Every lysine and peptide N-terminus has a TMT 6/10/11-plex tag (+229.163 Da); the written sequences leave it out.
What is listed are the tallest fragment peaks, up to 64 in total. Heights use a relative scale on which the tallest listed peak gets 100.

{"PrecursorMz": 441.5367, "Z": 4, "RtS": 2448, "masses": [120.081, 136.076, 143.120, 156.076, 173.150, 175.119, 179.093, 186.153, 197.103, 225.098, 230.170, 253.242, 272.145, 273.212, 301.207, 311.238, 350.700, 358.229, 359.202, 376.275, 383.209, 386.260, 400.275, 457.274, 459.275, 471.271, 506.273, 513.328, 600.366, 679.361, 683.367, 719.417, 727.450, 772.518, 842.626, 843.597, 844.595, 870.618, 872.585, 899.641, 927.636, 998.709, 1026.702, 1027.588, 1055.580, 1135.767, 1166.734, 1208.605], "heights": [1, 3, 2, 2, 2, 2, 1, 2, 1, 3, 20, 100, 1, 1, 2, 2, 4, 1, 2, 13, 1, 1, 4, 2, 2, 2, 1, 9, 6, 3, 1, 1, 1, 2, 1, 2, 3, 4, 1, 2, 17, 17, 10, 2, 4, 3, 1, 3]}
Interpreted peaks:
y1 +K 376.275
y3 +SH 600.366
b1 +A 301.207
b2 +V 400.275
b4 +LK 870.618
b5 +G 927.636
b6 +V 1026.702
y4-H2O 719.417
a1 273.212
a4 842.626
a5 899.641
a6 998.709
whole tag 230.170
Peptide matches: {"AVLKGVHSHK": "almost certain"}
PTMs: only the fixed ones
Formula: C72[13C]12H142N19[15N]3O18
Calculated monoisotopic mass: 1762.1186 Da
Mass error: -0.5 ppm
Explained intensity: 37%
Protein: Large ribosomal subunit protein uL23 (RPL23A, P62750)
Residues: 27-36
Taxon: Homo sapiens
Order not shown by the fragments: L3-K4, S8-H9

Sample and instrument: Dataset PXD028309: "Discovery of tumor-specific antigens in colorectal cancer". Sample from Homo sapiens. Proteins were proteolysed with trypsin. Spectra were acquired on Orbitrap Exploris 480.